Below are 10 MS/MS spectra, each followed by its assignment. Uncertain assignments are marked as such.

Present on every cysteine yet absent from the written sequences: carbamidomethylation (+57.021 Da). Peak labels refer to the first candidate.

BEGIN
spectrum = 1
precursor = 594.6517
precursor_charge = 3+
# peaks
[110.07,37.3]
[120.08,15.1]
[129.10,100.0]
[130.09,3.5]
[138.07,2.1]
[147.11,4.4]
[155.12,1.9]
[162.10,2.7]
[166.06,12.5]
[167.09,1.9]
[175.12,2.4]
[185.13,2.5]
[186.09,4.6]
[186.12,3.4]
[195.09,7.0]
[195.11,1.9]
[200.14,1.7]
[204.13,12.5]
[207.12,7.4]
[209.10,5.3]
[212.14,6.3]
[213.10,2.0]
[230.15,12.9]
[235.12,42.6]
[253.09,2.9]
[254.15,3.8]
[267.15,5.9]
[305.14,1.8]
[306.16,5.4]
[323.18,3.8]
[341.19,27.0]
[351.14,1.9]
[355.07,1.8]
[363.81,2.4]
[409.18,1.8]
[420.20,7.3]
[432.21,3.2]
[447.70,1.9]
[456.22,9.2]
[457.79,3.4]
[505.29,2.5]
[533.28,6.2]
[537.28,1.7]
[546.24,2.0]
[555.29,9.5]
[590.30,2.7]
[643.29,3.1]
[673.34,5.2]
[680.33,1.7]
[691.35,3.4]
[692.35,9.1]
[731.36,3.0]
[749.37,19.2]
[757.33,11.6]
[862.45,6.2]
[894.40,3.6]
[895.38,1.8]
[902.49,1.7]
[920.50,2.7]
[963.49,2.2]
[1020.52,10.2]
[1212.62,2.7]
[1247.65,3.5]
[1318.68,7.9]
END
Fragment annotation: Imm-H 110.07, y1-H2O 129.10, y1-NH3 130.09, y1 147.11, y2-H2O 186.12, y2 204.13, b2-H2O 212.14, b2 230.15, int. PHA 306.16, y3-H2O 323.18, y3 341.19, int. GHVD 409.18, int. PHAN 420.20, y4 456.22, int. PHANI 533.28, y5-H2O 537.28, y5 555.29, int. PHANIG 590.30, y6 692.35, y7-H2O 731.36, y7 749.37, y8 862.45, b9-H2O 902.49, b9 920.50, y9 963.49, y10 1020.52, y12 1247.65, y13 1318.68
Hits:
1) TKPHANIGTIGHVDHGK - 0.99
Source protein: Elongation factor Tu (tuf, P33171)

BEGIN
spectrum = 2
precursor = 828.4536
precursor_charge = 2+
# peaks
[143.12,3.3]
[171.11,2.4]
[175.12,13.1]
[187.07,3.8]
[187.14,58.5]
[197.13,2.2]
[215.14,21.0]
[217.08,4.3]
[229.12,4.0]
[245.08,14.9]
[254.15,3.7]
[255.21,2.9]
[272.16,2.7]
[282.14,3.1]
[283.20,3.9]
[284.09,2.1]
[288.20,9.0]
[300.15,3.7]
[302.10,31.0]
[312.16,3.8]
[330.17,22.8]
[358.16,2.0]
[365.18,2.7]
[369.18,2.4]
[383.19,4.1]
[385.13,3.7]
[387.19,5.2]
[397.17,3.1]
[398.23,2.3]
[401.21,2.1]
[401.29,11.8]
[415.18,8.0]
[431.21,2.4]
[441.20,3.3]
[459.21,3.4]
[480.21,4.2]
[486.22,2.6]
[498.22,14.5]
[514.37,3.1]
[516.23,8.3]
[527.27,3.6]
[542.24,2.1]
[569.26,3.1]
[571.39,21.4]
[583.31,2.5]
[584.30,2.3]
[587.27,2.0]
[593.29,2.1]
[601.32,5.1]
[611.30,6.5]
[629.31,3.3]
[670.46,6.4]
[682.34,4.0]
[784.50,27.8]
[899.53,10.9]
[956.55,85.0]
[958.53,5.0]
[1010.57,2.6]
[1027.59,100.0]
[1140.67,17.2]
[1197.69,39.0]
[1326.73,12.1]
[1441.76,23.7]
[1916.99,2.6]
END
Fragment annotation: int. GL-CO 143.12, int. GL 171.11, y1 175.12, int. EG 187.07, a2 187.14, b2-H2O 197.13, b2 215.14, int. DE-CO 217.08, int. LD 229.12, int. DE 245.08, int. EGL-H2O 282.14, int. DEG-H2O 284.09, y2 288.20, int. EGL 300.15, int. DEG 302.10, b3-H2O 312.16, b3 330.17, y3 401.29, int. LDEG 415.18, a4 431.21, b4-H2O 441.20, b4 459.21, b5-H2O 498.22, y4 514.37, b5 516.23, y5 571.39, a6 601.32, b6-H2O 611.30, b6 629.31, y6 670.46, b7-H2O 682.34, y7 784.50, y8 899.53, y9 956.55, y10-NH3 1010.57, y10 1027.59, y11 1140.67, y12 1197.69, y13 1326.73, y14 1441.76
Hits:
1) TLDEGLAGDNVGLLLR - 0.99
Source protein: Elongation factor Tu (tuf, P33171)

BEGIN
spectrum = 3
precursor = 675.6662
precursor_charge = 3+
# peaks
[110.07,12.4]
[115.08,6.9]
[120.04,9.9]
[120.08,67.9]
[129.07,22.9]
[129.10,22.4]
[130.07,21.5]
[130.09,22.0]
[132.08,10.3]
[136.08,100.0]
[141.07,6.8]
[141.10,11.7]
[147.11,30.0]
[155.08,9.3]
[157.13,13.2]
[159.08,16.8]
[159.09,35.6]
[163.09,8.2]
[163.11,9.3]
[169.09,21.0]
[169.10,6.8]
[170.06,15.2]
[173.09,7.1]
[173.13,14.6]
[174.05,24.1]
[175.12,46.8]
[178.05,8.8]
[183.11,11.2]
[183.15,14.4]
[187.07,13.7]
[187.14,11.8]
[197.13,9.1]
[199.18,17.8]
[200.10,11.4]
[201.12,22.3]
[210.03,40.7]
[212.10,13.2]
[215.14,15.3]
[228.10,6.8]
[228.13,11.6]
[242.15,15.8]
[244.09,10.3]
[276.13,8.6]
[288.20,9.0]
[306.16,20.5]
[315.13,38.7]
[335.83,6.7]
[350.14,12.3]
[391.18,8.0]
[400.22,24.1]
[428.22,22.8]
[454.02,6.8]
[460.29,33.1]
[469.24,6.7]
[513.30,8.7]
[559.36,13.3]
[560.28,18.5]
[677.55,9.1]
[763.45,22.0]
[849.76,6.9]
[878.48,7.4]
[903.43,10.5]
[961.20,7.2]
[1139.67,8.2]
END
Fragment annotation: Imm-F 120.08, b2 129.07, y1 175.12, b3 200.10, int. GAD 244.09, y2 288.20, b4 315.13, a5 400.22, b5 428.22, y4 460.29, y5 559.36, y7 763.45, y8 878.48
Hits:
1) AGADIIAPSGM[Oxidation]M[Oxidation]DGFVATIR - 0.99
Source protein: Delta-aminolevulinic acid dehydratase (hemB, P43087)

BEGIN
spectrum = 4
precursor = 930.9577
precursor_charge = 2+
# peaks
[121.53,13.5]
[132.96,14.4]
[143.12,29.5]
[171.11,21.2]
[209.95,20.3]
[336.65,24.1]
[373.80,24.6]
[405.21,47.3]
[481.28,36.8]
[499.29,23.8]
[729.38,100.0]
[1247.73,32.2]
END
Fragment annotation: a2 143.12, b2 171.11, y4 405.21, b6-H2O 481.28, b6 499.29, y7 729.38
Hits:
1) GLATGVGDEGGFAPNLGSNK - 0.60

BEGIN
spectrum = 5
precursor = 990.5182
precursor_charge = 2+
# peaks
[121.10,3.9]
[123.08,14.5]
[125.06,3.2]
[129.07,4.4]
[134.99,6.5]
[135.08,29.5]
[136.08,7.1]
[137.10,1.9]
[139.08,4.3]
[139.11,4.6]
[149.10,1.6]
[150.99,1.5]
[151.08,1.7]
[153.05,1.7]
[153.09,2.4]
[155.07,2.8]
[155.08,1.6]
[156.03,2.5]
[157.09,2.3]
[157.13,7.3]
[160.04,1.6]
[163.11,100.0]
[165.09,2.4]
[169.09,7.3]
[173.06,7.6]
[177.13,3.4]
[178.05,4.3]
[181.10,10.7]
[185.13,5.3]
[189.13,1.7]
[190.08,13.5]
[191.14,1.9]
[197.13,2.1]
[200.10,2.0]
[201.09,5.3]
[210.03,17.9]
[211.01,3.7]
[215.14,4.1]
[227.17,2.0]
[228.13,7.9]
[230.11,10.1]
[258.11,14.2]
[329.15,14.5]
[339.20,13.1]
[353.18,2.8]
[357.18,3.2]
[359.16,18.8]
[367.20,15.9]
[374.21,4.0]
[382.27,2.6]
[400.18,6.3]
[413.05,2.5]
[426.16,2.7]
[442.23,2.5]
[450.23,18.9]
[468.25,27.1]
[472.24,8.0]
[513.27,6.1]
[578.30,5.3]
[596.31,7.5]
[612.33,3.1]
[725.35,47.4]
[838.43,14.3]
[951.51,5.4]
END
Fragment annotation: a2 155.08, y2-NH3 173.06, y2 190.08, int. AGA 200.10, int. VAG 228.13, int. GAE 258.11, int. AGAE 329.15, a4 339.20, y4-NH3 357.18, int. TQE 359.16, b4 367.20, y4 374.21, b5-H2O 450.23, b5 468.25, int. ITQE 472.24, b6-H2O 578.30, b6 596.31, b7 725.35, b8 838.43, b9 951.51
Hits:
1) [Gln->pyro-Glu]-QAAITQELLEVVAGAEALNG - 0.90

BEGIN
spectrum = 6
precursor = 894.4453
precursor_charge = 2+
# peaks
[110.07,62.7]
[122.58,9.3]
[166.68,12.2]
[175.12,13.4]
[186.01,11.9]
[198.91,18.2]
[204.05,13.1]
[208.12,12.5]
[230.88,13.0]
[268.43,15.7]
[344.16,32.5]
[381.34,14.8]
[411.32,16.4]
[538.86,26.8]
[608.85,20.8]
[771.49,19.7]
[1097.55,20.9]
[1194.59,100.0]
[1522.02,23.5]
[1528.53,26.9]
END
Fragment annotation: Imm-H 110.07, y1 175.12, b4 344.16, y10 1097.55, y11 1194.59
Hits:
1) NASAIHPGYGFLAENAR - 0.90
Source protein: Biotin carboxylase (accC, Q54755)

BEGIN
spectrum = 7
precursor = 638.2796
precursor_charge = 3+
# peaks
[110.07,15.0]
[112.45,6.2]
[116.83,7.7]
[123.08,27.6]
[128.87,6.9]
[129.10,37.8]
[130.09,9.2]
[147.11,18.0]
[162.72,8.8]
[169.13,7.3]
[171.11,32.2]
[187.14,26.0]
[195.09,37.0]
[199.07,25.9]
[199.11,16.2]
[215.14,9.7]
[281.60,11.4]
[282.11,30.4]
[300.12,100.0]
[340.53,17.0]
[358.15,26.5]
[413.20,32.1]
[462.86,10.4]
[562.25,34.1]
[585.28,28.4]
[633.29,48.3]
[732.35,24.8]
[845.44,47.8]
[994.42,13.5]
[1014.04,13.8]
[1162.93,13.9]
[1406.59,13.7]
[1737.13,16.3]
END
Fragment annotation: Imm-H 110.07, y1-H2O 129.10, y1-NH3 130.09, y1 147.11, b2 195.09, b3 358.15, b5 585.28
Hits:
1) GHYLNVTAPTCEEM[Oxidation]M[Oxidation]K - 0.90
Source protein: Ribulose bisphosphate carboxylase large chain (cbbL, Q31NB3)

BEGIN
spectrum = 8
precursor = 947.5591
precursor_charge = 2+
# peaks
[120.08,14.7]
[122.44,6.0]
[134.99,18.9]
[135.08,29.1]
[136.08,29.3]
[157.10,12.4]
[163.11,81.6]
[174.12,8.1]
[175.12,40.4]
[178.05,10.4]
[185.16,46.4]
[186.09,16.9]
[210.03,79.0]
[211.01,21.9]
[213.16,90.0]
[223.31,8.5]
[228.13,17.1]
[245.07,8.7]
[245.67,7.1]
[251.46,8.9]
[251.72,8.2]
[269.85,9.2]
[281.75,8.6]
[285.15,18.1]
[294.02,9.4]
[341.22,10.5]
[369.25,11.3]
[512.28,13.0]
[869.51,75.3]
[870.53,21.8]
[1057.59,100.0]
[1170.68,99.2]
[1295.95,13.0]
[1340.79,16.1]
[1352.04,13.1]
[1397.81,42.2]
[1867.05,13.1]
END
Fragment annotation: int. VG 157.10, y1 175.12, a2 185.16, int. GQ 186.09, b2 213.16, int. NL 228.13, int. VGQ 285.15, int. NLI 341.22, b4 369.25, y8 869.51, y10 1057.59, y11 1170.68, y13 1340.79, y14 1397.81
Hits:
1) VLVGQGGILSTPAVSNLIR - 0.90
Source protein: phosphoglucomutase (alpha-D-glucose-1,6-bisphosphate-dependent) (Synpcc7942_0156, Q31RY1)

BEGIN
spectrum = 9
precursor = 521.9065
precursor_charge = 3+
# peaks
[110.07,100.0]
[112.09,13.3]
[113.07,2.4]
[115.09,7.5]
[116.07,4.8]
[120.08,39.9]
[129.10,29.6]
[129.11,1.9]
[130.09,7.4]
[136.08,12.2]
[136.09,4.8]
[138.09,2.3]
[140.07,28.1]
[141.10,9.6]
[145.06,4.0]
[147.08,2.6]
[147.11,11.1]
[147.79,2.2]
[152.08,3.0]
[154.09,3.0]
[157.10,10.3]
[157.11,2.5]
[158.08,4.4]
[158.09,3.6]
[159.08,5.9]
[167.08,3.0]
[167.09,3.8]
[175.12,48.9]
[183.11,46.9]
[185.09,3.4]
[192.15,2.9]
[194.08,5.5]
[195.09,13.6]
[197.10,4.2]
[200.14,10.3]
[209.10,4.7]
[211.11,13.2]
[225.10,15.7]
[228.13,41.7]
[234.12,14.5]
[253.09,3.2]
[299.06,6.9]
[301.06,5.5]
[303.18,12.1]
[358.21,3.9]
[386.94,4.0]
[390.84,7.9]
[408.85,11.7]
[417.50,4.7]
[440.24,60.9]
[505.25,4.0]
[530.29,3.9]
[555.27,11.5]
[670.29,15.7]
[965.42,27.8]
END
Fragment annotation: Imm-H 110.07, Imm-R-NH3 112.09, Imm-F 120.08, y1-H2O 157.11, y1-NH3 158.09, int. GT 159.08, int. HG-CO 167.09, y1 175.12, int. HG 195.09, int. SH-CO 197.10, a2 200.14, b2-NH3 211.11, int. SH 225.10, b2 228.13, int. HD 253.09, y2 303.18, y3 440.24, y4 555.27, y5 670.29, y8 965.42
Hits:
1) LNFSHGTHDDHQR - 0.99
Source protein: Pyruvate kinase (Synpcc7942_0098, Q31S39)

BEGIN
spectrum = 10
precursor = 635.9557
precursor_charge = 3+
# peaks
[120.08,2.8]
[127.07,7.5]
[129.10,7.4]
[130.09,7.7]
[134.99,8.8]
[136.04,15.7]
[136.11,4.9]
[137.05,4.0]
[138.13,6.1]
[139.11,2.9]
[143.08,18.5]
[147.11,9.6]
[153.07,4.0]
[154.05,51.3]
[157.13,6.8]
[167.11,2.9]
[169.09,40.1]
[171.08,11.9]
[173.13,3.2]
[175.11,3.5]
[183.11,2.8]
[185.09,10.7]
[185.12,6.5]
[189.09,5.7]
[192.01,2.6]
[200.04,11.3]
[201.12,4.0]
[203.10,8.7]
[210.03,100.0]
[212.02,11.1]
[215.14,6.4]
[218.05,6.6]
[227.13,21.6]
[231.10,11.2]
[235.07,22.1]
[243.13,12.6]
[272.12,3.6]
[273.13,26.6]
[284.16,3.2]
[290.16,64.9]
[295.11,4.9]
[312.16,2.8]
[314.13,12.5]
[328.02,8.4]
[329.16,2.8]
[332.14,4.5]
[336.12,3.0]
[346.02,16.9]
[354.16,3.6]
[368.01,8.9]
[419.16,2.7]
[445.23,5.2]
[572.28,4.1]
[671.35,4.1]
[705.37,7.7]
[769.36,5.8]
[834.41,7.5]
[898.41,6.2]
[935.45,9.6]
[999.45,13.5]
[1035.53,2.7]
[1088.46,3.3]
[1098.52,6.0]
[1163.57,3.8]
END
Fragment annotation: Imm-F 120.08, y1-H2O 129.10, y1-NH3 130.09, y1 147.11, b2-CH4SO 171.08, b2 235.07, b3-CH4SO 272.12, b3 336.12, b4-H2O 419.16, y6-CH4SO 705.37, y6 769.36, y7-CH4SO 834.41, y7 898.41, y8-CH4SO 935.45, y8 999.45, y9 1098.52, y10-CH4SO 1163.57
Hits:
1) SM[Oxidation]TTELEVTEGM[Oxidation]RFDK - 0.90

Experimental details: Material from Synechococcus elongatus PCC 7942 = FACHB-805 was analysed. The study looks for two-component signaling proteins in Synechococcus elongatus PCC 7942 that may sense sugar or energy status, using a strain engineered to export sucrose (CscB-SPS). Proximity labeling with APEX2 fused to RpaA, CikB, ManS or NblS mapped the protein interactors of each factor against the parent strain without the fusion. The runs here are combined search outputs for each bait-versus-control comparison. Enzyme used for proteolysis: trypsin. Recorded on Q Exactive. The software merged each recognised isotope cluster into one peak at charge 1.